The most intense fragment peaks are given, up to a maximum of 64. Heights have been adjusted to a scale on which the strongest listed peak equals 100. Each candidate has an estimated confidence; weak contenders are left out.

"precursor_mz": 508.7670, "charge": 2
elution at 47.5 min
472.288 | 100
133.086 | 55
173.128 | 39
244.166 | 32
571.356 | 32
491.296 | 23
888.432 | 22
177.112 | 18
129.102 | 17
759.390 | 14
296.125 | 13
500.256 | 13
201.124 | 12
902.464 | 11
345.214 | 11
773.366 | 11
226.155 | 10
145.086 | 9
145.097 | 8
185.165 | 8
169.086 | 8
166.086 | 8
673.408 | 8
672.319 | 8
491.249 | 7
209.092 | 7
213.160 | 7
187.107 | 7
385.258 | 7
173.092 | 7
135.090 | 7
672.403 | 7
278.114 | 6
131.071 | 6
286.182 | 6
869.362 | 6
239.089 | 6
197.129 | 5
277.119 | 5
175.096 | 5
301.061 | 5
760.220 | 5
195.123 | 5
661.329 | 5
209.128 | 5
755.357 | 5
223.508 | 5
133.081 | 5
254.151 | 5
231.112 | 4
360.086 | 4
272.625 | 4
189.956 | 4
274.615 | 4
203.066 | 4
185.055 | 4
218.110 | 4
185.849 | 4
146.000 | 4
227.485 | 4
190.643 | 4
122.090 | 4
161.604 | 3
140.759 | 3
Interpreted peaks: 244.166 -> y2, 345.214 -> y3, 759.390 -> y7, 888.432 -> y8, 672.319 -> b6, 773.366 -> b7, 129.102 -> y1-H2O, 226.155 -> y2-H2O, 755.357 -> b7-H2O, 500.256 -> parent-NH3++
Top hit: KEDEAVTPK (98%)
Mods: none; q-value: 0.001; Neutral mass: 1015.519 Da; Stretches of unproven order: D3-V6, P8-K9

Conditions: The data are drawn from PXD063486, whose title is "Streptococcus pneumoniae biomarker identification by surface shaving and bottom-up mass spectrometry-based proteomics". Sample from Streptococcus pneumoniae. Sample details: strain: CCUG 17113; material: intact cells (surface-shaved peptides); medium: Columbia agar with 5% horse blood; time: 18 h (stationary phase); extract: trypsin surface shaving; method: Orbitrap Fusion Lumos, DDA. Proteins were digested with trypsin.